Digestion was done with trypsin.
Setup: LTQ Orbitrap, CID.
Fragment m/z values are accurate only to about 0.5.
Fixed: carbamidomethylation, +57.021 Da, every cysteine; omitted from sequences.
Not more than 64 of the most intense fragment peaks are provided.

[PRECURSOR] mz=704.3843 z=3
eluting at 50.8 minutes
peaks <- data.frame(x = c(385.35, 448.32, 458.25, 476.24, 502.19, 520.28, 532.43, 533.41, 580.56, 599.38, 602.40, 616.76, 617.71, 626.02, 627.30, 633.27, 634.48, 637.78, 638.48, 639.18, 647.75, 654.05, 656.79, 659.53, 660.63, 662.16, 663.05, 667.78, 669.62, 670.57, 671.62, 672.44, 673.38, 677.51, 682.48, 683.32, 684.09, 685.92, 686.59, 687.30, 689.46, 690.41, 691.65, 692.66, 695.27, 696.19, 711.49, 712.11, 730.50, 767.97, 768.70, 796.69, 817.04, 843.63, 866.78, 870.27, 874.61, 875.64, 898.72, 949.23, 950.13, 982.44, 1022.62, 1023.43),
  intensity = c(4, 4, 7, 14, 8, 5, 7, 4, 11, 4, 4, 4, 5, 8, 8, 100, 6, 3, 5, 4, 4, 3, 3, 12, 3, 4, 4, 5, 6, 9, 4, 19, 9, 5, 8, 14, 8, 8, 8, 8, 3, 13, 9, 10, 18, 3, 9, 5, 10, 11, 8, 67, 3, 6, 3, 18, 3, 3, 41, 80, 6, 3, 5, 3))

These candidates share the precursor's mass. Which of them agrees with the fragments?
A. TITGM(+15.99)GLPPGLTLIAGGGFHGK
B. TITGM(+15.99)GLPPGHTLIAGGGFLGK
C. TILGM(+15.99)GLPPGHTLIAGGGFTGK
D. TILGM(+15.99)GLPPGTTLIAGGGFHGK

A fits best. b and y ions matched in the spectrum: 13 for A, 9 for B, 4 for C and 8 for D.

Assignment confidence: almost certain, 99%
Fragment matches:
502.19,b5-H2O
520.28,b5
580.56,y18^3+
602.40,y6
626.02,b13-H2O^2+
633.27,y20^3+
659.53,y7
660.63,y7 iso1
663.05,y14^2+
672.44,b7-H2O
673.38,b7-H2O iso1
682.48,b14-H2O^2+
690.41,b7
711.49,y15^2+
730.50,y8
767.97,y16^2+
796.69,y17^2+
843.63,y9
870.27,y18^2+
898.72,y19^2+
949.23,y20^2+